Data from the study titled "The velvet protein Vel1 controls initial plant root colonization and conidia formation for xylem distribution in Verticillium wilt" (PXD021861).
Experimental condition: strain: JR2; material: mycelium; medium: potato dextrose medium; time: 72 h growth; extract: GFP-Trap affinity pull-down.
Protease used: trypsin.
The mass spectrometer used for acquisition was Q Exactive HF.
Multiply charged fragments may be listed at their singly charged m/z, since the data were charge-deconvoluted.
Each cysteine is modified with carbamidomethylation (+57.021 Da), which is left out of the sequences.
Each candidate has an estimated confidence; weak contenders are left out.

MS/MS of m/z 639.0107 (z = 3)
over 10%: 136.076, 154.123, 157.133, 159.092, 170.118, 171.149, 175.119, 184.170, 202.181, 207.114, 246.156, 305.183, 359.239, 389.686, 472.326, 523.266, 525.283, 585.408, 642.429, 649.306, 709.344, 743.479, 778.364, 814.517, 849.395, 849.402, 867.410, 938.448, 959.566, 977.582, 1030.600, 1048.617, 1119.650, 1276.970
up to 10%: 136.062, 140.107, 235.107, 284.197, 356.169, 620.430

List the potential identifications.
HGLTNWSAAYATGLLLAR [0.99]

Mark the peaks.
136.076 = imm(Y) | 159.092 = imm(W) | 175.119 = y1 | 207.114 = int AY-CO | 235.107 = int AY | 246.156 = y2 | 284.197 = int GLL | 359.239 = y3 | 389.686 = b7-H2O++ | 472.326 = y4 | 523.266 = b5 | 585.408 = y5 | 642.429 = y6 | 709.344 = b6 | 743.479 = y7 | 778.364 = b7-H2O | 814.517 = y8 | 849.402 = b8-H2O | 867.410 = b8 | 938.448 = b9 | 959.566 = y9-H2O | 977.582 = y9 | 1030.600 = y10-H2O | 1048.617 = y10 | 1119.650 = y11

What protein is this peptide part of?
Large ribosomal subunit protein uL18 C-terminal eukaryotes domain-containing protein (BJF96_g1515, A0AA45AQQ0), residues 90 to 107; it is shared, with other genes numbering 1.

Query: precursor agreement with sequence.
The calculated m/z comes out at 639.0110, for an error of -0.5 ppm.